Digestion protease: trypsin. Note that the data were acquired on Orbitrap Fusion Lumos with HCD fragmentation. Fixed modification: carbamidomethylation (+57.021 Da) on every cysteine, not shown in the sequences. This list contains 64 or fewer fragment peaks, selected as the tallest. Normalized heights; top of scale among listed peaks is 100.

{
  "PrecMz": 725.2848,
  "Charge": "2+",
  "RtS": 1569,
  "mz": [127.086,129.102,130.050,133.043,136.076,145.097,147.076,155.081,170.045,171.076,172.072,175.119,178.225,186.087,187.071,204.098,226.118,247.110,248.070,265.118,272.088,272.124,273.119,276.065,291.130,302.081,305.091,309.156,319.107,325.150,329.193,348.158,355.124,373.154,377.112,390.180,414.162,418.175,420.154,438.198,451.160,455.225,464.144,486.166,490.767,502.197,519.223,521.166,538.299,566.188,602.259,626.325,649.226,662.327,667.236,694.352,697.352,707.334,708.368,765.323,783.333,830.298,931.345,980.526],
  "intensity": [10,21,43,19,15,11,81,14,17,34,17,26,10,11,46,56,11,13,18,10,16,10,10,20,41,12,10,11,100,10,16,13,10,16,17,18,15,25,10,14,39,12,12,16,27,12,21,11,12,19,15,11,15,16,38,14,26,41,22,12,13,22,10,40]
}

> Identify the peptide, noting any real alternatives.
{"GNM[Oxidation]VTTYTDCSGQ": "99%"}

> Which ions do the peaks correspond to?
130.050 -> y(1)-17, 133.043 -> imm(C(cam)), 136.076 -> imm(Y), 147.076 -> y(1), 172.072 -> b(2), 186.087 -> y(2)-18, 187.071 -> y(2)-17, 204.098 -> y(2), 247.110 -> internal-M[Oxidation]V, 248.070 -> internal-CS, 265.118 -> internal-TY, 273.119 -> y(3)-18, 276.065 -> internal-DC, 291.130 -> y(3), 302.081 -> b(3)-17, 305.091 -> internal-CSG, 319.107 -> b(3), 348.158 -> internal-M[Oxidation]VT, 377.112 -> internal-TDC, 390.180 -> a(4), 418.175 -> b(4), 451.160 -> y(4), 455.225 -> b(5)-64, 464.144 -> internal-TDCS, 502.197 -> b(5)-17, 519.223 -> b(5), 566.188 -> y(5), 602.259 -> b(6)-18, 649.226 -> y(6)-18, 667.236 -> y(6), 765.323 -> b(7)-18, 783.333 -> b(7), 830.298 -> y(7), 931.345 -> y(8)

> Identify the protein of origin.
DnaJ homolog subfamily B member 9 (DNAJB9, Q9UBS3), residues 211 to 223.

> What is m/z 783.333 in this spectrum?
For m/z 783.333, the assignment is b(7): the first 7 residues (GNMVTTY), charge 1+.

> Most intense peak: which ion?
The m/z 319.107 peak is b(3), meaning the first 3 residues (GNM), charge 1+.